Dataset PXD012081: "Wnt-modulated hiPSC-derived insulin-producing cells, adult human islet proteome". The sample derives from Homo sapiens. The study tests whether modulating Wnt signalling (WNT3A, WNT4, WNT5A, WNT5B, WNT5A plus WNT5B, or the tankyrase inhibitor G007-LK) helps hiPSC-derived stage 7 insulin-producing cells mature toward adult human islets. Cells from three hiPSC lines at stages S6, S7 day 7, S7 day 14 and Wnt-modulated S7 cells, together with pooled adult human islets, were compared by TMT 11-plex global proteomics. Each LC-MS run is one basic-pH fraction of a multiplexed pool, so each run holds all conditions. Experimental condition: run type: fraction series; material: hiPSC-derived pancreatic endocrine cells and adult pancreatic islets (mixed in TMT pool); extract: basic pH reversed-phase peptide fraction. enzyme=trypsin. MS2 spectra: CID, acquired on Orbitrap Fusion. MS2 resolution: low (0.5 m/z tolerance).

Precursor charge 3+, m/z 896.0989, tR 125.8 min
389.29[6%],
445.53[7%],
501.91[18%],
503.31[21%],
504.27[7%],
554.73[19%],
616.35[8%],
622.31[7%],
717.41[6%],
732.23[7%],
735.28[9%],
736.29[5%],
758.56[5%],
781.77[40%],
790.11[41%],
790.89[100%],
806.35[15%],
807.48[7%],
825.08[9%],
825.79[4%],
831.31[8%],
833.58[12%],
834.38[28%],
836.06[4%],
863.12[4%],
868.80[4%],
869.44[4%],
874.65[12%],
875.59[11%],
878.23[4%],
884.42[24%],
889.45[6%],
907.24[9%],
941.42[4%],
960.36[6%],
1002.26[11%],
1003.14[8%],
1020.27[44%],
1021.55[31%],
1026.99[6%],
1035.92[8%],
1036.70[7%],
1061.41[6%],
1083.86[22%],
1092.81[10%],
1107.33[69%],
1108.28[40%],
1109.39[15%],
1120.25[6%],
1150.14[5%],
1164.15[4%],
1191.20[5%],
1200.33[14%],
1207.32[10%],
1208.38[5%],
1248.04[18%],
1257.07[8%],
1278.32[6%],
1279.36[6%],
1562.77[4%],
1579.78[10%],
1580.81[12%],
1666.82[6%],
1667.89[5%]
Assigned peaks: y3 at 389.29 | y4 at 503.31 | y4 13C at 504.27 | y5 at 616.35 | b3 at 622.31 | y6 at 717.41 | b4 at 735.28 | b4 13C at 736.29 | y14-NH3^2 or y14-H2O^2 at 781.77 | y14^2 at 790.11 | b5 at 806.35 | b5 13C at 807.48 | y15-H2O^2 or y15-NH3^2 at 825.08 | y7 at 831.31 | y15^2 at 834.38 | b6-H2O at 889.45 | b6 at 907.24 | y8 at 960.36 | b7-H2O at 1002.26 | b7-H2O 13C at 1003.14 | b7 at 1020.27 | b17-H2O^2 at 1026.99 | b17^2 at 1035.92 | b18-H2O^2 or b18-NH3^2 at 1083.86 | b18^2 at 1092.81 | b8 at 1107.33 | b8 13C at 1108.28 | y9 at 1120.25 | b20^2 at 1200.33 | y10 at 1207.32 | y10 13C at 1208.38 | b21-H2O^2 or b21-NH3^2 at 1248.04 | y11 at 1278.32 | y11 13C at 1279.36 | y14 at 1579.78
Ranked matches:
1. [TMT6plex]-TC[Carbamidomethyl]MIATISPGM[Oxidation]ASC[Carbamidomethyl]ENTLNTLR, 99%
PTMs: a TMT 6/10/11-plex tag on the N-terminus, carbamidomethylation on C2, oxidation on M11 and carbamidomethylation on C14 | Backbone bonds with an ion: 16 of 21 | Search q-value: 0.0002 | From protein: Kinesin-like protein KIF2A (KIF2A, O00139) | Position in protein: 524-545 | Neutral mass: 2685.275 Da